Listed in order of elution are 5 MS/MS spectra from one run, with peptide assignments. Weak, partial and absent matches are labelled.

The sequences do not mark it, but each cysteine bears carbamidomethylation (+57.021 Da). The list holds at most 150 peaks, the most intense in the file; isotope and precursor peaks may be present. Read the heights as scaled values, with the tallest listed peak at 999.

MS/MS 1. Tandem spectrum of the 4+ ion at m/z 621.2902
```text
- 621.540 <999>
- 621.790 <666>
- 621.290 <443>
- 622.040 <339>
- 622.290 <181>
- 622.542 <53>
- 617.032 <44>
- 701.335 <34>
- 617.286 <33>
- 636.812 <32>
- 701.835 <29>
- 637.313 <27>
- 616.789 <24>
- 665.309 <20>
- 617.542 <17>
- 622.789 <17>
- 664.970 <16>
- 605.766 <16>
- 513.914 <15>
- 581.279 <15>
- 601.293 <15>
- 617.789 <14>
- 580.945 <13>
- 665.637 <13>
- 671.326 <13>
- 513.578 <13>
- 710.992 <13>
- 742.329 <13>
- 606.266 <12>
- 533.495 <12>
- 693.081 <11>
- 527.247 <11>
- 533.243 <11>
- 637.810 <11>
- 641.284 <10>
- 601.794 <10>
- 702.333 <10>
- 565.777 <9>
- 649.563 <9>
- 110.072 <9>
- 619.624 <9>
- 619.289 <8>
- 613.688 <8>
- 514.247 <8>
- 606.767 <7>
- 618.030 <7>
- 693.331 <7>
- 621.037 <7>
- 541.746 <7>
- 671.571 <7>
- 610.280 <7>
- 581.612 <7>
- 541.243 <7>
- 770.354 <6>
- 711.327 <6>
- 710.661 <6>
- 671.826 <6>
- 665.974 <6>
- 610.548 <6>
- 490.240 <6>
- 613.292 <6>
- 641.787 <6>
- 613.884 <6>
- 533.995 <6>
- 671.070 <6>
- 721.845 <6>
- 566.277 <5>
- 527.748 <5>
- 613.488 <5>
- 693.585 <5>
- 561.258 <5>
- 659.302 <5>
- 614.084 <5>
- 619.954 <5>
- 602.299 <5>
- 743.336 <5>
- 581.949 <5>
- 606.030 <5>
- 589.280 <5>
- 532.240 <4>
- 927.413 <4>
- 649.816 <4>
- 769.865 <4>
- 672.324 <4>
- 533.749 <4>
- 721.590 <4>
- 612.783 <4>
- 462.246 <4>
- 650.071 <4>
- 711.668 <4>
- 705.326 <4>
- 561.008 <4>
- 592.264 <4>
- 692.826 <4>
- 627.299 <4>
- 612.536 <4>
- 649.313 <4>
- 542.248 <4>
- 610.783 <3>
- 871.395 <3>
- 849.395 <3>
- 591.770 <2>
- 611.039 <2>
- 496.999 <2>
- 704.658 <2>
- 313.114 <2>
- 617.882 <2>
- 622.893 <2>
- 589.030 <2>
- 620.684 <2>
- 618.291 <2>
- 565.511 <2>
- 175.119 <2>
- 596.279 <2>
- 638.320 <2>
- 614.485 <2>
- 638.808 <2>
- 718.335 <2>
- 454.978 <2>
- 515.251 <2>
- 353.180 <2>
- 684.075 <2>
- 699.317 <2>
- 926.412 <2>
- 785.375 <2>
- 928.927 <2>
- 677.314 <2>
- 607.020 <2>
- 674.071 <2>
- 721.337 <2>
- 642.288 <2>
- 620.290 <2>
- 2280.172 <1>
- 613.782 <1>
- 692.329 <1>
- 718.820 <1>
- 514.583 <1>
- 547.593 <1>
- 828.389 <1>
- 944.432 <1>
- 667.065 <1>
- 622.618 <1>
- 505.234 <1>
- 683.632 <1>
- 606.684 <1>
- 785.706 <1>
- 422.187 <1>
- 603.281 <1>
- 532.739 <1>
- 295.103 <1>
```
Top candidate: [Gln->pyro-Glu]-QLQHHDTTHEAATYGSMRPYR
Confidence in the match: near certain
Formula: C106H156N34O34S | Theoretical neutral mass: 2481.1244 Da
Identified fragments:
175.12 y1
565.78 y9 2+
601.29 y10 2+
636.81 y11 2+
701.34 y12 2+
769.87 y13 2+
513.58 y13 3+
580.95 y15 3+
619.29 y16 3+
664.97 y17 3+
710.66 y18 3+
533.24 y18 4+
353.18 b3
490.24 b4
627.30 b5
742.33 b6
422.19 b7 2+
944.43 b8
541.24 b9 2+
605.77 b10 2+
641.28 b11 2+
849.40 y7-NH3
692.33 y12-H2O 2+
692.83 y12-NH3 2+
610.28 b5-NH3
926.41 b8-H2O
532.24 b9-H2O 2+
718.82 b13-NH3 2+
462.25 a4
616.79 p-H2O 4+
617.03 p-NH3 4+
621.29 p 4+
110.07 imm H
513.91 y13 3+ isotope
514.25 y13 3+ 2nd isotope
514.58 y13 3+ 3rd isotope
532.74 b9-H2O 2+ isotope
533.50 y18 4+ isotope
533.75 y18 4+ 2nd isotope
534.00 y18 4+ 3rd isotope
541.75 b9 2+ isotope
542.25 b9 2+ 2nd isotope
566.28 y9 2+ isotope
581.28 y15 3+ isotope
581.61 y15 3+ 2nd isotope
581.95 y15 3+ 3rd isotope
601.79 y10 2+ isotope
602.30 y10 2+ 2nd isotope
606.27 b10 2+ isotope
606.77 b10 2+ 2nd isotope
617.29 p-NH3 4+ isotope
617.54 p-NH3 4+ 2nd isotope
617.79 p-NH3 4+ 3rd isotope
619.62 y16 3+ isotope
619.95 y16 3+ 2nd isotope
620.29 y16 3+ 3rd isotope
621.54 p 4+ isotope
621.79 p 4+ 2nd isotope
622.04 p 4+ 3rd isotope
637.31 y11 2+ isotope
637.81 y11 2+ 2nd isotope
641.79 b11 2+ isotope
642.29 b11 2+ 2nd isotope
665.31 y17 3+ isotope
665.64 y17 3+ 2nd isotope
665.97 y17 3+ 3rd isotope
701.84 y12 2+ isotope
702.33 y12 2+ 2nd isotope
710.99 y18 3+ isotope
711.33 y18 3+ 2nd isotope
711.67 y18 3+ 3rd isotope
743.34 b6 isotope

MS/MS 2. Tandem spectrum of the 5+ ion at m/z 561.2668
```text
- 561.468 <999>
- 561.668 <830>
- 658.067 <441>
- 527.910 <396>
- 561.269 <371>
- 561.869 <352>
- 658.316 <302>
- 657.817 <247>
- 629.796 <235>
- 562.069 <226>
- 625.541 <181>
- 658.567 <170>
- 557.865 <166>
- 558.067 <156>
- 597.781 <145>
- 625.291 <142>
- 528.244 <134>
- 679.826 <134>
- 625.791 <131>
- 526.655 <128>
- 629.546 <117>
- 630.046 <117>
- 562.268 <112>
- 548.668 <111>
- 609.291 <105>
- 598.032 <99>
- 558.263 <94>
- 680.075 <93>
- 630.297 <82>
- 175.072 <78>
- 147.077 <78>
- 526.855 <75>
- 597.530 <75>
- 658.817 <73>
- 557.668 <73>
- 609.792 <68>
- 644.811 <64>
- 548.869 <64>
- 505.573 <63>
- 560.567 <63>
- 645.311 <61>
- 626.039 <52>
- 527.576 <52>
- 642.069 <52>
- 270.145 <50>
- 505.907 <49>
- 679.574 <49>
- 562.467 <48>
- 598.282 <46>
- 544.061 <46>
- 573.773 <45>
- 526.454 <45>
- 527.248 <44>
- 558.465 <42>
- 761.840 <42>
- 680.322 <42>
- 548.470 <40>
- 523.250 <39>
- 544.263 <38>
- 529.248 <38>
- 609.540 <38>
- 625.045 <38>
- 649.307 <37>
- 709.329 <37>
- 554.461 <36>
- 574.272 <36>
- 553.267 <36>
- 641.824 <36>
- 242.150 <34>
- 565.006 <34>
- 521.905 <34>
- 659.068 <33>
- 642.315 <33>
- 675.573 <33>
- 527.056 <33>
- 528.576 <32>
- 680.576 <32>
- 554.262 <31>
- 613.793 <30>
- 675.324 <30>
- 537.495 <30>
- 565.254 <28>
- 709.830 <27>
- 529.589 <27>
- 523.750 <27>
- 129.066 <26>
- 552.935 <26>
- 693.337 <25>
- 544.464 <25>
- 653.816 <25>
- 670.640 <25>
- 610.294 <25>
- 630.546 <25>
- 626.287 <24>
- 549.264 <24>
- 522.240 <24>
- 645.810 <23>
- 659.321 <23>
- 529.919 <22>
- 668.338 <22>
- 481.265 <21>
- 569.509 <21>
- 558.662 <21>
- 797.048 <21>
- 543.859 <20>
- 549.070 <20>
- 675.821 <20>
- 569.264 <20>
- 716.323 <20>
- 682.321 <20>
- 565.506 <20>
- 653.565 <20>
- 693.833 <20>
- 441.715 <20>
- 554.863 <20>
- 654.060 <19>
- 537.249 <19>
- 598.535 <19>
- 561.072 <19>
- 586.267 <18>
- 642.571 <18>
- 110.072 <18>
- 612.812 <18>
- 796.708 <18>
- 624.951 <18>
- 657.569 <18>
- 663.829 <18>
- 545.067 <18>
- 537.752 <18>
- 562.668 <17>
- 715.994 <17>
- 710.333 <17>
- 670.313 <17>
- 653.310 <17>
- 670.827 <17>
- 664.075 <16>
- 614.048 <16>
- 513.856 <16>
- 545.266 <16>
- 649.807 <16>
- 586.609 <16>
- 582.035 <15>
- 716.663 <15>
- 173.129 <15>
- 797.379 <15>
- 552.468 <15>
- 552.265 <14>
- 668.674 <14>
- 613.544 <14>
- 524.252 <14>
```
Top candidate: SSLQLQHHDTTHEAATYGSM[Oxidation]RPYR
Confidence in the match: very likely
Formula: C118H180N38O40S | Theoretical neutral mass: 2801.2940 Da
Identified fragments:
441.72 y7 2+
523.25 y8 2+
573.77 y9 2+
609.29 y10 2+
644.81 y11 2+
709.33 y12 2+
586.27 y15 3+
670.31 y17 3+
715.99 y18 3+
526.45 y22 5+
543.86 y23 5+
175.07 b2
693.34 b12 2+
505.57 b13 3+
552.94 b15 3+
586.61 b16 3+
565.25 y9-NH3 2+
612.81 y11-CH4SO 2+
270.15 b3-H2O
147.08 a2
548.47 p-CH4SO 5+
557.67 p-H2O 5+
557.87 p-NH3 5+
561.27 p 5+
110.07 imm H
505.91 b13 3+ isotope
523.75 y8 2+ isotope
524.25 y8 2+ 2nd isotope
526.66 y22 5+ isotope
526.86 y22 5+ 2nd isotope
527.06 y22 5+ 3rd isotope
544.06 y23 5+ isotope
544.26 y23 5+ 2nd isotope
544.46 y23 5+ 3rd isotope
548.67 p-CH4SO 5+ isotope
548.87 p-CH4SO 5+ 2nd isotope
549.07 p-CH4SO 5+ 3rd isotope
553.27 b15 3+ isotope
558.07 p-NH3 5+ isotope
558.26 p-NH3 5+ 2nd isotope
558.47 p-NH3 5+ 3rd isotope
561.47 p 5+ isotope
561.67 p 5+ 2nd isotope
561.87 p 5+ 3rd isotope
574.27 y9 2+ isotope
609.79 y10 2+ isotope
610.29 y10 2+ 2nd isotope
645.31 y11 2+ isotope
645.81 y11 2+ 2nd isotope
693.83 b12 2+ isotope
709.83 y12 2+ isotope
710.33 y12 2+ 2nd isotope
716.32 y18 3+ isotope
716.66 y18 3+ 2nd isotope

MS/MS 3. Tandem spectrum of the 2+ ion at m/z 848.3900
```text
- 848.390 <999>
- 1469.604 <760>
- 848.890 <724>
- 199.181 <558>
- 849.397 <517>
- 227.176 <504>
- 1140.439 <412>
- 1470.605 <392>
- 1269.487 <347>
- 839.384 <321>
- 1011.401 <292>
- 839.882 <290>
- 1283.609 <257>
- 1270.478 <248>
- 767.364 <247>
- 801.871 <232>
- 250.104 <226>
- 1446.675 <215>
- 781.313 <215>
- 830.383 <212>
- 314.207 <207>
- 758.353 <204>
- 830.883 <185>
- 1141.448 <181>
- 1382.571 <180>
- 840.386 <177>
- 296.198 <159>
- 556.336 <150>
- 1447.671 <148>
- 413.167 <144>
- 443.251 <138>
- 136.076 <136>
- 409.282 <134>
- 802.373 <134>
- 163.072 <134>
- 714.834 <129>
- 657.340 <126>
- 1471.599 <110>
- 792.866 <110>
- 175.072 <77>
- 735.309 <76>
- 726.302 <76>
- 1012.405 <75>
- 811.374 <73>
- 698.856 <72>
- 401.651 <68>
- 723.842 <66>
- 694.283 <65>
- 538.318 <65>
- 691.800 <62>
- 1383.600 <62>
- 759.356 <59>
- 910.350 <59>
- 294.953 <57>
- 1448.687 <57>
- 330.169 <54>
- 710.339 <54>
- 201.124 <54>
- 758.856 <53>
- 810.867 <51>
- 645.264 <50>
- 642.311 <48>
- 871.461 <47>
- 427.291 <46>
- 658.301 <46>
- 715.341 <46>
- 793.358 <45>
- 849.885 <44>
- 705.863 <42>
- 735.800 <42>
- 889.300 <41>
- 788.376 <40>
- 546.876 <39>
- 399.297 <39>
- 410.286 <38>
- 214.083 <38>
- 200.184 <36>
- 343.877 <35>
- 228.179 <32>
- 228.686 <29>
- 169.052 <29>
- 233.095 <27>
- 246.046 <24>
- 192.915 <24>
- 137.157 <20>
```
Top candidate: ILSLEETESHGSYSSG
Confidence in the match: near certain
Formula: C71H110N18O30 | Theoretical neutral mass: 1694.7635 Da
Identified fragments:
163.07 y2
250.10 y3
413.17 y4
694.28 y7
781.31 y8
910.35 y9
1011.40 y10
1140.44 y11
1269.49 y12
1382.57 y13
1469.60 y14
735.31 y14 2+
227.18 b2
314.21 b3
427.29 b4
556.34 b5
1283.61 b12
642.31 b12 2+
1446.68 b13
723.84 b13 2+
767.36 b14 2+
810.87 b15 2+
726.30 y14-H2O 2+
296.20 b3-H2O
409.28 b4-H2O
538.32 b5-H2O
714.83 b13-H2O 2+
758.35 b14-H2O 2+
801.87 b15-H2O 2+
199.18 a2
399.30 a4
839.38 p-H2O 2+
848.39 p 2+
175.07 internal SS
201.12 internal LS
330.17 internal SLE
443.25 internal LSLE
136.08 imm Y
200.18 a2 isotope
228.18 b2 isotope
410.29 b4-H2O isotope
715.34 b13-H2O 2+ isotope
758.86 b14-H2O 2+ isotope
759.36 b14-H2O 2+ 2nd isotope
802.37 b15-H2O 2+ isotope
811.37 b15 2+ isotope
839.88 p-H2O 2+ isotope
840.39 p-H2O 2+ 2nd isotope
848.89 p 2+ isotope
849.40 p 2+ 2nd isotope
1012.41 y10 isotope
1141.45 y11 isotope
1447.67 b13 isotope
1470.61 y14 isotope
1471.60 y14 2nd isotope

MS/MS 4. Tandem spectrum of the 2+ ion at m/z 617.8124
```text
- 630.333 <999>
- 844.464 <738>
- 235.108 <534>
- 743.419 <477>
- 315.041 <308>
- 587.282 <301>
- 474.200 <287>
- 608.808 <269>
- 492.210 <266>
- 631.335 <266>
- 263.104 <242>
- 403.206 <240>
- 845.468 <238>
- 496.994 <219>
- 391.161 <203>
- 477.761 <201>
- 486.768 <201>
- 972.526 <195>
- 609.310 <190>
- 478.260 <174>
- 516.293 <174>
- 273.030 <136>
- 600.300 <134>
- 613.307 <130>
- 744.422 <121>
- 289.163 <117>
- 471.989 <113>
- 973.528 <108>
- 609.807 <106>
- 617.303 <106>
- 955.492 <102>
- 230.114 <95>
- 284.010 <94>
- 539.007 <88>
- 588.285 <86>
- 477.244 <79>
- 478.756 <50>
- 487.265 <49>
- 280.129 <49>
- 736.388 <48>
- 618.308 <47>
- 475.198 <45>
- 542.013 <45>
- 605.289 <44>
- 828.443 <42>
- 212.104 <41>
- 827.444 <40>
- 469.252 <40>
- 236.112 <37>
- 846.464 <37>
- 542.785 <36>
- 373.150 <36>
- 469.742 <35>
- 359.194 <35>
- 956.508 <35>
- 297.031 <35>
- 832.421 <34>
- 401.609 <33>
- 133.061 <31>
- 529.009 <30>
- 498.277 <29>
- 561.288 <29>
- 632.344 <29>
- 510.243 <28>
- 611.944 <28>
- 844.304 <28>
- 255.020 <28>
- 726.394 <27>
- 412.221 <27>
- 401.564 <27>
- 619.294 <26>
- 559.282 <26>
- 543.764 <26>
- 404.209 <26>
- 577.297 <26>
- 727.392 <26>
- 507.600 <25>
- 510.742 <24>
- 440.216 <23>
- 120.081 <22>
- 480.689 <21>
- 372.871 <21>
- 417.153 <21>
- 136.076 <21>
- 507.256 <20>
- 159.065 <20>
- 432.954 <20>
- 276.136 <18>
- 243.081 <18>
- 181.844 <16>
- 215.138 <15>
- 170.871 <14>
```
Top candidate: DFQTINLNRN
Confidence in the match: near certain
Formula: C52H83N17O18 | Theoretical neutral mass: 1233.6102 Da
Identified fragments:
133.06 y1
289.16 y2
403.21 y3
516.29 y4
630.33 y5
743.42 y6
844.46 y7
972.53 y8
486.77 y8 2+
263.10 b2
391.16 b3
492.21 b4
605.29 b5
832.42 b7
498.28 y4-H2O
613.31 y5-NH3
726.39 y6-NH3
827.44 y7-NH3
955.49 y8-NH3
477.76 y8-H2O 2+
373.15 b3-H2O
474.20 b4-H2O
587.28 b5-H2O
542.79 b9-H2O 2+
235.11 a2
577.30 a5
608.81 p-H2O 2+
212.10 internal QT-H2O
215.14 internal TI
230.11 internal QT
276.14 internal FQ
120.08 imm F
236.11 a2 isotope
404.21 y3 isotope
478.26 y8-H2O 2+ isotope
487.27 y8 2+ isotope
588.29 b5-H2O isotope
609.31 p-H2O 2+ isotope
609.81 p-H2O 2+ 2nd isotope
631.34 y5 isotope
632.34 y5 2nd isotope
727.39 y6-NH3 isotope
744.42 y6 isotope
828.44 y7-NH3 isotope
845.47 y7 isotope
846.46 y7 2nd isotope
973.53 y8 isotope

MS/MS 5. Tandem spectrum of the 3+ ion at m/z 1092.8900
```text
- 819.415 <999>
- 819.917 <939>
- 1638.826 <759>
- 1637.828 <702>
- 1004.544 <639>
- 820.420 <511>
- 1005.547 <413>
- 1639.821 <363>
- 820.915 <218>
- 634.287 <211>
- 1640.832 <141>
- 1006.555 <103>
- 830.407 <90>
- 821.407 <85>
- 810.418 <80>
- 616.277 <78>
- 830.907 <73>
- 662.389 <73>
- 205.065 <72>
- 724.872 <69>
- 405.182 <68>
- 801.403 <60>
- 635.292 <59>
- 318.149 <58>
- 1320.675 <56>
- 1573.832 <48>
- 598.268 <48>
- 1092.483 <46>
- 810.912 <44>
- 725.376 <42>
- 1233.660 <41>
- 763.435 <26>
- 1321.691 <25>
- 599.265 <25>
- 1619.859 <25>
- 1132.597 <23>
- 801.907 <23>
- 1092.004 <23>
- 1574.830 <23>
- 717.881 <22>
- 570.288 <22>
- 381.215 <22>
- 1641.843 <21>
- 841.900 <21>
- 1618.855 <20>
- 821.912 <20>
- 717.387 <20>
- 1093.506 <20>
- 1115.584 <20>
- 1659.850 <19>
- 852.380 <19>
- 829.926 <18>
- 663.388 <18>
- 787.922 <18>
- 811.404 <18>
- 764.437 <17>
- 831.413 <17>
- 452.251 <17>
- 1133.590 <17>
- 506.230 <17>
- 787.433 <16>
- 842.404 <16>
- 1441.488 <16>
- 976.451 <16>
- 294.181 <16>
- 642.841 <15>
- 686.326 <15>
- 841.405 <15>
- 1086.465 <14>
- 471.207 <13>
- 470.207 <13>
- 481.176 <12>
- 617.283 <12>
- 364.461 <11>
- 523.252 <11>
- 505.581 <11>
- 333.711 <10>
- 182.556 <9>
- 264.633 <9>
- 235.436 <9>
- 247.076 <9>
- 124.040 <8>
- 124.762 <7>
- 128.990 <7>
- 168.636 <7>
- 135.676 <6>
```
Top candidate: N[Deamidated]NHVRTWSVTRFRGMISTQPGSTPLASFK
Confidence in the match: toss-up
Lower-ranked matches: NN[Deamidated]HVRTWSVTRFRGMISTQPGSTPLASFK (toss-up); NNHVRTWSVTRFRGMISTQPGSTPLASFK as its M+1 isotope (long shot)
Identified fragments, taking the likeliest candidate:
294.18 y2
381.22 y3
452.25 y4
662.39 y6
763.44 y7
1004.54 y10
1132.60 y11
1233.66 y12
1320.68 y13
717.39 y14 2+
1115.58 y11-NH3
663.39 y6 isotope
764.44 y7 isotope
1005.55 y10 isotope
1006.56 y10 2nd isotope

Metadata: Sample source (organism): Homo sapiens. The technique used to fragment the peptides was HCD.